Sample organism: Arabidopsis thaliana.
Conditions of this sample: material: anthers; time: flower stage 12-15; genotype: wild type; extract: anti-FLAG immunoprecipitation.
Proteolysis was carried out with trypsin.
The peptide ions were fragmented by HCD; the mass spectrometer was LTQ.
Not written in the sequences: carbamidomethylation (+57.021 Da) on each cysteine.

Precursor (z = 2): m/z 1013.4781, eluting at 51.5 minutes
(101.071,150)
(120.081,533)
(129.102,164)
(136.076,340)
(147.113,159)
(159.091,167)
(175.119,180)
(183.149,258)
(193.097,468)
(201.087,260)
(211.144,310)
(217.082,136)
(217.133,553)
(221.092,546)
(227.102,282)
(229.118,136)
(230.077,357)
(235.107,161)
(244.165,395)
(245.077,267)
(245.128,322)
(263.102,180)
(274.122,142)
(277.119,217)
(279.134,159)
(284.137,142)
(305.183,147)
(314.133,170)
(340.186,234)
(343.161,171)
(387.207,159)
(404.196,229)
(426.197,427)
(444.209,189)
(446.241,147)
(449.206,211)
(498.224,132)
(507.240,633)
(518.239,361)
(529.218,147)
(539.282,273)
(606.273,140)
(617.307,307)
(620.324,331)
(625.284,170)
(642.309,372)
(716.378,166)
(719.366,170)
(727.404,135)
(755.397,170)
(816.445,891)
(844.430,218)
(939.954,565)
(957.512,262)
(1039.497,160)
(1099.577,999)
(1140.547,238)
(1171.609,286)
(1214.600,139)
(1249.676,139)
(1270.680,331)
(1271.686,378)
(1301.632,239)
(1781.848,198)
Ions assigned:
mz,ion
147.11,y1
305.18,y3
507.24,y5
620.32,y6
816.45,y8
1099.58,y10
1214.60,y11
1301.63,y12
221.09,b2
449.21,b4
129.10,y1-H2O
193.10,a2
120.08,F immonium
136.08,Y immonium
159.09,W immonium
Proposed peptides:
  GYIDFESDPWPVISDSAK - 0.90
  GYIDFDTDPWPVISDSAK - 0.10
Different peptides fit this precursor.
Error: +2.4 ppm
Share of listed intensity explained: 34%
Bond coverage: 10 of 17
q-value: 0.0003
Measured neutral mass: 2024.942 Da